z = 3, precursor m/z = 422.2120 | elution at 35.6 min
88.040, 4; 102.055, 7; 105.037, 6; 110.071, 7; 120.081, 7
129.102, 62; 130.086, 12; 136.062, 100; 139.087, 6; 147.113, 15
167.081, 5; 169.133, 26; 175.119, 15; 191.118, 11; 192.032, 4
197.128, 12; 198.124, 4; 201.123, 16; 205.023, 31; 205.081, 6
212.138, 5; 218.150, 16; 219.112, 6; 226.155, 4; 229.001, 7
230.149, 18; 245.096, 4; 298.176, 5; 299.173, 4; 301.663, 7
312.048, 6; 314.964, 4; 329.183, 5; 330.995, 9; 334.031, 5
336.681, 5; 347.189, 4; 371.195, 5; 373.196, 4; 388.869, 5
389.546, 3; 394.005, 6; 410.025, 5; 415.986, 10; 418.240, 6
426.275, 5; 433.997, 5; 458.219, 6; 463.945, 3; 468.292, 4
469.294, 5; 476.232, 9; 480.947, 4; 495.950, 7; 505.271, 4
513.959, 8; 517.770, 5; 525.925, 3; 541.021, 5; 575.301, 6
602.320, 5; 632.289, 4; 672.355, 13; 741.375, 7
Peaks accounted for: 147.11 [y1 +K]; 218.15 [y2 +A]; 347.19 [y3 +E]; 476.23 [y4 +E]; 575.30 [y5 +V]; 672.36 [y6 +P]; 336.68 [y6^2]; 197.13 [b2 +PV]; 298.18 [b3 +T]; 426.28 [b4 +K]; 129.10 [y1-H2O]; 130.09 [y1-NH3]; 201.12 [y2-NH3]; 329.18 [y3-H2O]; 458.22 [y4-H2O]; 741.38 [y7-H3PO4]; 371.20 [y7-H3PO4^2]; 169.13 [a2]; 102.06 [imm. E]
Peptide matches:
- PVTKS(ph)PVEEAK 0.99
Monoisotopic mass: 1263.6112 Da
Intensity explained: 38%
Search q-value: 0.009
Observed mass: 1263.614 Da
Termini: one end was not made by the enzyme
Stretches of unproven order: P1-V2

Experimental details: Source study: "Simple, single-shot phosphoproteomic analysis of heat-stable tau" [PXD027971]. Species in the dataset: Macaca mulatta and Rattus norvegicus. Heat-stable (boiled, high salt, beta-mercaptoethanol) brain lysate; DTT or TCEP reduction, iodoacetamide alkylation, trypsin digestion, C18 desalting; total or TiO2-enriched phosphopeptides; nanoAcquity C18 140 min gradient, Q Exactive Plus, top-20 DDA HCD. Recorded for this sample: material: dorsolateral prefrontal cortex; time: 25.3 years of age; age group: aged; extract: heat-stable fraction, TiO2 phosphopeptide enrichment. Digestion protease: trypsin.